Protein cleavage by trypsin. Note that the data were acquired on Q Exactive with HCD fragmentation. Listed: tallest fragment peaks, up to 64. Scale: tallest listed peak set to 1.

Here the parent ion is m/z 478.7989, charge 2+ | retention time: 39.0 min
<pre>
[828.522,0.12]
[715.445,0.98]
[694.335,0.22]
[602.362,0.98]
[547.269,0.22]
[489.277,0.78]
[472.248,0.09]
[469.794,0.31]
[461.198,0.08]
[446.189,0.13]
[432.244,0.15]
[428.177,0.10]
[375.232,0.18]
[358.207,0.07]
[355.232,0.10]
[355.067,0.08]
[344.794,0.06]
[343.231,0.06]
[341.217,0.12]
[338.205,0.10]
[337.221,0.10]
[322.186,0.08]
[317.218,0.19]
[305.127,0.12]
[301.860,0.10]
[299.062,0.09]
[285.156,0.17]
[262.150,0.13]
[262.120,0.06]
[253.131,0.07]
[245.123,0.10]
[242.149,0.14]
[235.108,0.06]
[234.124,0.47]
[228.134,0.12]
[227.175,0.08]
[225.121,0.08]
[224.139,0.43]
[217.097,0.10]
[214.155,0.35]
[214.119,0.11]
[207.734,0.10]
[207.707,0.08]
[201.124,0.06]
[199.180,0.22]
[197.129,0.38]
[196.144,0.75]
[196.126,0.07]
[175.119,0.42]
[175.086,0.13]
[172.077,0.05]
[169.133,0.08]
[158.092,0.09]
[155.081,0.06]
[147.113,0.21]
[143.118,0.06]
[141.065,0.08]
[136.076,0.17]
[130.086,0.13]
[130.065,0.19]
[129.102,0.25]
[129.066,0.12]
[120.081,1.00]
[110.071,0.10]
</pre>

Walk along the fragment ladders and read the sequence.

At charge 2+, a precursor m/z of 478.7989 gives a neutral mass of 955.583 Da.

y ladder as read from the C-terminus, with water plus a proton (19.018) as the base:
y1 175.119: +156.101 = R
y2 262.150: +87.031 = S
y3 375.232: +113.082 = L/I
y4 489.277: +114.045 = N
y5 602.362: +113.085 = L/I
y6 715.445: +113.083 = L/I
y7 828.522: +113.077 = L/I
Last y ion to whole peptide (MH+): 128.07 = Q

The b ions, taken from the N-terminus, build up from a proton (1.007):
b2 242.149: +241.142 = possibly L/I + Q
b3 355.232: +113.083 = L/I

Match: QLIINLSR, calculated mass 955.581 Da. The steps do not tell L from I, so the letters chosen there are not shown by the ladders.

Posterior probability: 99%
What each peak is: y1-17 = 158.092; y1 = 175.119; int LI-28 = 199.180; int LS = 201.124; a2 = 214.155; b2-18 = 224.139; b2-17 = 225.121; int LI = 227.175; int IN = 228.134; b2 = 242.149; y2-17 = 245.123; y2 = 262.150; b3-18 = 337.221; b3-17 = 338.205; int IIN = 341.217; b3 = 355.232; y3-17 = 358.207; y3 = 375.232; precursor-18^2 = 469.794; y4-17 = 472.248; y4 = 489.277; y5 = 602.362; y6 = 715.445; y7 = 828.522